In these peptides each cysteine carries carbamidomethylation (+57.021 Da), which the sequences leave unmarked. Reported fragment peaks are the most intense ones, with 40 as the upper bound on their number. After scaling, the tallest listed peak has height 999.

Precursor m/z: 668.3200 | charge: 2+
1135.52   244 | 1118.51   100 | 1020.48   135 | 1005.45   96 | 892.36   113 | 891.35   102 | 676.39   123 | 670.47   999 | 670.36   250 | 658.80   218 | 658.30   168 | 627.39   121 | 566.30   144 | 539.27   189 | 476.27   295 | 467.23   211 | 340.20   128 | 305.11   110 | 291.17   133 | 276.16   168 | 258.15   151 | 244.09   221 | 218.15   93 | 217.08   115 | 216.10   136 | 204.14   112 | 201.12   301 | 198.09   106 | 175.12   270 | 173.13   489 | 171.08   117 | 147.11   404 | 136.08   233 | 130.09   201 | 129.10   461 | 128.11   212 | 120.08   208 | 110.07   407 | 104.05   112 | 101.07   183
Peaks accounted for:
- y1, 147.11
- y2, 276.16
- y4, 476.27
- y6, 676.39
- y9, 1020.48
- y10, 1135.52
- b2, 201.12
- y1-H2O, 129.10
- y1-NH3, 130.09
- y2-H2O, 258.15
- a2, 173.13
Proposed peptide: VTDNDDTVSLEK
P(correct): 99%
Precursor mass error: +4.0 ppm | Backbone bonds with an ion: 6 of 11 | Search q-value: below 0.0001 | Protein: Tip20p (TIP20, A0A1D8PP62) | Observed mass: 1334.625 Da

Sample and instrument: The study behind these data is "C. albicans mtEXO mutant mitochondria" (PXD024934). organism=Candida albicans. Conditions of this sample: material: isolated mitochondria; extract: FASP trypsin digest. The digesting enzyme was trypsin. MS instrument: LTQ Orbitrap Elite | fragmentation: HCD.